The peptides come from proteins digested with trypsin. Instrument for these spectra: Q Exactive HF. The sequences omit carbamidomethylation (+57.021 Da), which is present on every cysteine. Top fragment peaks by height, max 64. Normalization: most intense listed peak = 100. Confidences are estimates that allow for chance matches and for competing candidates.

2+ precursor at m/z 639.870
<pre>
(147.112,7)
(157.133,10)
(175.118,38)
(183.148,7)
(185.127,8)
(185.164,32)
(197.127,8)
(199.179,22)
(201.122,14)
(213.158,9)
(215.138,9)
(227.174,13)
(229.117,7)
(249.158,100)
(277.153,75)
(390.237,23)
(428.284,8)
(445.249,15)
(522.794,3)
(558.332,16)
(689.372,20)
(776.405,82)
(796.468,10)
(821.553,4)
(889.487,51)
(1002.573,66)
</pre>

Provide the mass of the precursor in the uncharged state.
A neutral mass of 1277.725 Da follows from (m/z − 1.00728) × 2.

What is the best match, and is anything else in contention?
YILLSMLAQAR 90%

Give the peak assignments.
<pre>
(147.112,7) n/a
(157.133,10) internal-LA-CO
(175.118,38) y1
(183.148,7) n/a
(185.127,8) internal-LA
(185.164,32) n/a
(197.127,8) n/a
(199.179,22) internal-IL-CO
(201.122,14) internal-LS
(213.158,9) n/a
(215.138,9) n/a
(227.174,13) internal-IL
(229.117,7) n/a
(249.158,100) a2
(277.153,75) b2
(390.237,23) b3
(428.284,8) n/a
(445.249,15) y4
(522.794,3) n/a
(558.332,16) y5
(689.372,20) y6
(776.405,82) y7
(796.468,10) n/a
(821.553,4) n/a
(889.487,51) y8
(1002.573,66) y9
</pre>

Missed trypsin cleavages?
None present.

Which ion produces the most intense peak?
What appears at m/z 249.158 is a2, namely the first 2 residues (YI), charge 1+, minus CO.